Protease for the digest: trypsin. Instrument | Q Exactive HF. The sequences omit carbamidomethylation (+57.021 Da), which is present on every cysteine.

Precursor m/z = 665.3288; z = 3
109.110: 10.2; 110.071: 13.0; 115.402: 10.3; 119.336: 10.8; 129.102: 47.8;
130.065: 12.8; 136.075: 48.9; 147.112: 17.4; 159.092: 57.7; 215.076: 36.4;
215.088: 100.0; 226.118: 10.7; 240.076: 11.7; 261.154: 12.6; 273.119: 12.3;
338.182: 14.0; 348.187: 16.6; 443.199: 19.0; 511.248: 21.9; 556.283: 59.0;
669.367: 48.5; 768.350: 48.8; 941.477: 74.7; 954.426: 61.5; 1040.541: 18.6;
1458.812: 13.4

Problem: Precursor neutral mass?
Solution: 1992.965 Da; that is (m/z − 1.00728) times 3.

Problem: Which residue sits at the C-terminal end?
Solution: Lysine, written K.

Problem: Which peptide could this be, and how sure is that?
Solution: GRNDLITGNVWEQYSNK
Probability: 99%

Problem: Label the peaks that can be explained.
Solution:
b9 941.477
y7 954.426
b5 556.283
imm(W) 159.092
imm(Y) 136.075
y6 768.350
b6 669.367
y1-H2O 129.102
y4 511.248
b4 443.199
b10 1040.541
y1 147.112
y3 348.187
y2 261.154
internal TGN 273.119

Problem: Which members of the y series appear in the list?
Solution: y1, y2, y3, y4, y6 and y7.